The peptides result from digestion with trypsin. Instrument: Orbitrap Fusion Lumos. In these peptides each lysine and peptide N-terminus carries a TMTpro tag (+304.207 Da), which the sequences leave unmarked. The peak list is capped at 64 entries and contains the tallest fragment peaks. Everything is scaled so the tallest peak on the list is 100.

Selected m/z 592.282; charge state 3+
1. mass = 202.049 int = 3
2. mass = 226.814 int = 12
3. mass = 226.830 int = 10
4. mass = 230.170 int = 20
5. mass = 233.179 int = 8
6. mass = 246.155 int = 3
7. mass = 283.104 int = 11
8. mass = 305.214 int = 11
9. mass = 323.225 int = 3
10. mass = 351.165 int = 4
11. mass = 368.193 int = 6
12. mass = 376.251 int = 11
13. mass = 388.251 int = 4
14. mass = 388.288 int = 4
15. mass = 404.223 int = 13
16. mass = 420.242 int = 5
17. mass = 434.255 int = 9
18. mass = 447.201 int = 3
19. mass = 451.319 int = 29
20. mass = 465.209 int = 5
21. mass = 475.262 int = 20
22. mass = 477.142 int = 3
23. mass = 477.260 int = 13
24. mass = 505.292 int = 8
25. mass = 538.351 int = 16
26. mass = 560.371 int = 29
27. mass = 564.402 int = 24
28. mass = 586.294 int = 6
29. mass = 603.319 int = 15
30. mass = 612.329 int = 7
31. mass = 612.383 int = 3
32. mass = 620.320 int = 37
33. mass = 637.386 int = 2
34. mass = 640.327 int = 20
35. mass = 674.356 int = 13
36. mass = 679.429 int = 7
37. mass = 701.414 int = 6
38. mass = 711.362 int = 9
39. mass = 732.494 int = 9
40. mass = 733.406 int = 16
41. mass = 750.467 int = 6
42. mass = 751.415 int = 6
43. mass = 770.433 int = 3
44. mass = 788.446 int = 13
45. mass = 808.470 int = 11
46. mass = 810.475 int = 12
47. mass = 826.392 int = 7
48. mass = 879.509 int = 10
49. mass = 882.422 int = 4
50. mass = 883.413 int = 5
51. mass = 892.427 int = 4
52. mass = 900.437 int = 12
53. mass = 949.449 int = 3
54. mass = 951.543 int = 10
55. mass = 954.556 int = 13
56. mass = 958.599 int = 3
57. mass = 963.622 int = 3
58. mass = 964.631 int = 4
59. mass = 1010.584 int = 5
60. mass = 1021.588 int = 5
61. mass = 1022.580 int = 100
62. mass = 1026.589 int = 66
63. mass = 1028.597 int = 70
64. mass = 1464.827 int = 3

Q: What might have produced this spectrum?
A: DGYADGW[+31.9898]AQAGTAR 90%

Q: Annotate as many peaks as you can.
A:
- y2, 246.155
- y4, 404.223
- y5, 475.262
- y6, 603.319
- y7, 674.356
- y8, 892.427
- y9, 949.449
- b1, 420.242
- b2, 477.260
- b3, 640.327
- b4, 711.362
- b5, 826.392
- b6, 883.413
- y6-NH3, 586.294
- a3, 612.329
- intact tag, 305.214

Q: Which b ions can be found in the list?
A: b1, b2, b3, b4, b5 and b6.

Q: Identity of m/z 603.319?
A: Assignment for m/z 603.319: y6, i.e. the last 6 residues (QAGTAR), charge 1+.

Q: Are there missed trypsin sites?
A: None present.

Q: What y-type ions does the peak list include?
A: y2, y4, y5, y6, y7, y8 and y9.